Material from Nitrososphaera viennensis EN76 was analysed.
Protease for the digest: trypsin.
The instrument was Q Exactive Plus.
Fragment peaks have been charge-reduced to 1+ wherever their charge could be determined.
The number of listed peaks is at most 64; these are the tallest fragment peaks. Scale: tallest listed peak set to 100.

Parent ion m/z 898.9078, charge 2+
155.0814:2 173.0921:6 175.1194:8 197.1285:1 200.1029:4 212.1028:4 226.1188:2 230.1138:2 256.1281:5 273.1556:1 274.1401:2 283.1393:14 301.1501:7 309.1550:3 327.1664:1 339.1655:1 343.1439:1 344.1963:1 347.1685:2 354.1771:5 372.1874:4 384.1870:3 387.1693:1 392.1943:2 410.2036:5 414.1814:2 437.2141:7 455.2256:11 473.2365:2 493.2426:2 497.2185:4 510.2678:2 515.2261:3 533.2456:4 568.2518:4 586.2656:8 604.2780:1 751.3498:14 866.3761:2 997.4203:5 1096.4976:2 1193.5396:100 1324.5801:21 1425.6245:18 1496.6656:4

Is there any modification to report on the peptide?
None.

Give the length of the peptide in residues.
It contains 17 residues.

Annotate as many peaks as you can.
[(175.1194, "y(1) +R"), (347.1685, "y(3) +GD"), (533.2456, "y(4) +W"), (751.3498, "y(6) +AF"), (866.3761, "y(7) +D"), (997.4203, "y(8) +M"), (1096.4976, "y(9) +V"), (1193.5396, "y(10) +P"), (1324.5801, "y(11) +M"), (1425.6245, "y(12) +T"), (1496.6656, "y(13) +A"), (200.1029, "b(3) +AGA"), (301.1501, "b(4) +T"), (372.1874, "b(5) +A"), (473.2365, "b(6) +T"), (604.2780, "b(7) +M"), (283.1393, "b(4)-H2O"), (354.1771, "b(5)-H2O"), (455.2256, "b(6)-H2O"), (586.2656, "b(7)-H2O"), (273.1556, "a(4)"), (155.0814, "int. AT-H2O"), (173.0921, "int. AT"), (197.1285, "int. PV"), (212.1028, "int. GAT-H2O"), (230.1138, "int. GAT"), (256.1281, "int. TAT-H2O"), (274.1401, "int. TAT")]

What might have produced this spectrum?
AGATATMPVMDAFWGDR
Certainty: confident

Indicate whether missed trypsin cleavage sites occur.
Zero.

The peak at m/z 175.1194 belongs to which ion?
The peak at m/z 175.1194 is assigned to y(1), which represents the last residue (R), charge 1+.

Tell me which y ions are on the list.
y1, y3, y4, y6, y7, y8, y9, y10, y11, y12 and y13.